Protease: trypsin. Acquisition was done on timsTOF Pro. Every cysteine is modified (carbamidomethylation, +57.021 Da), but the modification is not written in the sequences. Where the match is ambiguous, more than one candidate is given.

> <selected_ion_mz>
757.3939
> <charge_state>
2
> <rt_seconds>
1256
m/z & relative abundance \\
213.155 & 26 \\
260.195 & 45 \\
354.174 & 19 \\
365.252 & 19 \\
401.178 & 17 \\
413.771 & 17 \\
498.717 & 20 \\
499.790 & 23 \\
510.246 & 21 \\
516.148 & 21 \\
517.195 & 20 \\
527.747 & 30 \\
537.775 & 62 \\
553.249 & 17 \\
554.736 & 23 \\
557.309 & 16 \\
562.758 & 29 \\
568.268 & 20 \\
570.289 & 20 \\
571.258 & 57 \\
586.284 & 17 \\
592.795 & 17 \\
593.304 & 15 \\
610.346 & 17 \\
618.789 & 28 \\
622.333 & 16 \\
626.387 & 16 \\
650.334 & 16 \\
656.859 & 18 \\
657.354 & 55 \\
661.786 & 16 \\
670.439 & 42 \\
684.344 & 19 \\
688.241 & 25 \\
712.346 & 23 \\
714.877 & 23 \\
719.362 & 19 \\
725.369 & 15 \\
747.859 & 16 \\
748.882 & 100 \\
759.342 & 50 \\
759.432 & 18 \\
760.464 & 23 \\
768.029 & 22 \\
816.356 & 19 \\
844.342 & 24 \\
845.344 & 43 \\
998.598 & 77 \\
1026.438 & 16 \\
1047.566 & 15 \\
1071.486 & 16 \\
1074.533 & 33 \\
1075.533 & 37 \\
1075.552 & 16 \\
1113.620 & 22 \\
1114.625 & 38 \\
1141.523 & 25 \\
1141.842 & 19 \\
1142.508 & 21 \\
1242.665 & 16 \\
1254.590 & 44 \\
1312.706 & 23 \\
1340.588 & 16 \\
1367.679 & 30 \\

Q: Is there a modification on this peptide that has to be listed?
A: Nope.

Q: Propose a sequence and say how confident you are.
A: SNAQDGDRPLSILK
Confidence in the match: confident, 99%

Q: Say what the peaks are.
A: 260.195 (y2+), 670.439 (y6+), 413.771 (y7++), 998.598 (y9+), 499.790 (y9++), 1113.620 (y10+), 557.309 (y10++), 1312.706 (y12+), 656.859 (y12++), 401.178 (b4+), 688.241 (b7+), 844.342 (b8+), 527.747 (b10++), 1141.523 (b11+), 571.258 (b11++), 1254.590 (b12+), 1367.679 (b13+), 684.344 (b13++), 562.758 (b11-NH3++), 618.789 (b12-H2O++), 816.356 (a8+), 748.882 (precursor-NH3++)